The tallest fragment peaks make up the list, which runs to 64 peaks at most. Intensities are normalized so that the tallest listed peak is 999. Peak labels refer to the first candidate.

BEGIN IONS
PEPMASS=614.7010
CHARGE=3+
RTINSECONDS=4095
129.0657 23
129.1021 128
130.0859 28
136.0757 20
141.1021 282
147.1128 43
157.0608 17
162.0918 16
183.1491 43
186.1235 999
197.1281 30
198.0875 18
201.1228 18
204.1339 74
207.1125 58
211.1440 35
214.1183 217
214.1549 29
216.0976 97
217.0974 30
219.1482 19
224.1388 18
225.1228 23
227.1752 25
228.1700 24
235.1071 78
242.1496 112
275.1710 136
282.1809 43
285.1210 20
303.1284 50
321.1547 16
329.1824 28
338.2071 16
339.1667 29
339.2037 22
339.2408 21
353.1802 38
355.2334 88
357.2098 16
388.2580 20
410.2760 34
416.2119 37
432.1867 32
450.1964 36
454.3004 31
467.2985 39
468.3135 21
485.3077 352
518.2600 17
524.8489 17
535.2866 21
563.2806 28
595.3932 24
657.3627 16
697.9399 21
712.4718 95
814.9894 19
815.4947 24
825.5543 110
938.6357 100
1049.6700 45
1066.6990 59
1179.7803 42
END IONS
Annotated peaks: y(1) +K 147.11 | y(2) +G 204.13 | y(3) +A 275.17 | y(4) +I 388.26 | y(5) +P 485.31 | y(7) +VK 712.47 | y(8) +L 825.55 | y(9) +L 938.64 | y(10) +Q 1066.70 | y(11) +L 1179.78 | y(13) 2+ +SQ 697.94 | y(15) 2+ +FS 814.99 | b(2) +[+57.0215]-GV 214.12 | y(1)-H2O 129.10 | y(1)-NH3 130.09 | y(10)-NH3 1049.67 | a(2) 186.12 | int(AG) 129.07 | int(PI-CO) 183.15 | int(SQ-H2O) 198.09 | int(FS-CO) 207.11 | int(PI) 211.14 | int(QL-CO) 214.15 | int(SQ) 216.10 | int(FS-H2O) 217.10 | int(LL) 227.18 | int(VK) 228.17 | int(FS) 235.11 | int(QL) 242.15 | int(PIA) 282.18 | int(SSQ-H2O) 285.12 | int(SSQ) 303.13 | int(SQL) 329.18 | int(PIAG) 339.20 | int(KPI) 339.24 | int(LQL) 355.23 | int(KPIA) 410.28 | int(SSQL) 416.21 | int(FSSQ) 450.20 | int(QLLV) 454.30 | y(15) 2+ iso1 815.49
Possible sequences:
1. [+57.0215]-GVFSSQLQLLVKPIAGK (confidence 70%)

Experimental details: This sample is of Escherichia coli origin. Digest: trypsin. The fragmentation method was HCD, and the measurements were made on Q Exactive.